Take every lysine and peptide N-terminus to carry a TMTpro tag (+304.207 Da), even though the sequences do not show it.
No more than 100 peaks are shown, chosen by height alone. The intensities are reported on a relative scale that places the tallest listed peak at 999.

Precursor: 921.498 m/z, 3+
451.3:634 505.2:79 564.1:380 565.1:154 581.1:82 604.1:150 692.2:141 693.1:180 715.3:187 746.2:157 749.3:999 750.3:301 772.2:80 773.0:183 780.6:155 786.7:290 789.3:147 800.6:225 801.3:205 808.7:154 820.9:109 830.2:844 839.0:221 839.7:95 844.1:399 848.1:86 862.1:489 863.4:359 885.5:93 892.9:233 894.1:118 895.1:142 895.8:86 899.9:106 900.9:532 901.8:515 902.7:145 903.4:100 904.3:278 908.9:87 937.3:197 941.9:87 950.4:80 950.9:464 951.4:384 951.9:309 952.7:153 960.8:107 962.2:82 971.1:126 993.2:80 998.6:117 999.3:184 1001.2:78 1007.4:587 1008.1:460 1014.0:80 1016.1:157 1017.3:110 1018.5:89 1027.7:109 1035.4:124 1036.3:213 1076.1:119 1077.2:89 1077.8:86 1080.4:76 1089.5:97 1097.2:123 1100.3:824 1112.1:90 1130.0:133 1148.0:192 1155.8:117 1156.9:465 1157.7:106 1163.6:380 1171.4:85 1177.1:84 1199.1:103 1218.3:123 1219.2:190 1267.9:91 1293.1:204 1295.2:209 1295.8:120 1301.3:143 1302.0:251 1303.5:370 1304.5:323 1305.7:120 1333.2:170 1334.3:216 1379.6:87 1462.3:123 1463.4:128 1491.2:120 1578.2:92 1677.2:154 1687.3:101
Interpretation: VTVGQNLSDDEHSDVLGQLK 99%
Modifications: only the fixed ones | Chemical formula: C106[13C]14H198N28[15N]4O41 | Calculated mass: 2761.4743 Da | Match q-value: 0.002
Identified fragments: 451.3 y1, 564.1 y2, 692.2 y3, 749.3 y4, 1163.6 y8, 715.3 y10²⁺, 773.0 y11²⁺, 830.2 y12²⁺, 1080.4 y17²⁺, 505.2 b2, 604.1 b3, 789.3 b5, 903.4 b6, 800.6 b12²⁺, 844.1 b13²⁺, 950.9 b15²⁺, 1007.4 b16²⁺, 1036.3 b17²⁺, 1100.3 b18²⁺, 1156.9 b19²⁺, 565.1 y2+i, 750.3 y4+i

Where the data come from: Biological source: Bacillus phage SPO1. Recorded for this sample: material: phage-infected cell lysate; extract: soluble protein after heat treatment (PISA); multiplexed conditions: buffer control, 3′3′-cGAMP 200 µM, 3′3′-cGG 200 µM; heat gradient 48–58 °C. The peptides come from proteins digested with trypsin. Instrument = Orbitrap Eclipse; fragmentation = CID. The fragment scans are low resolution (about ±0.5 m/z).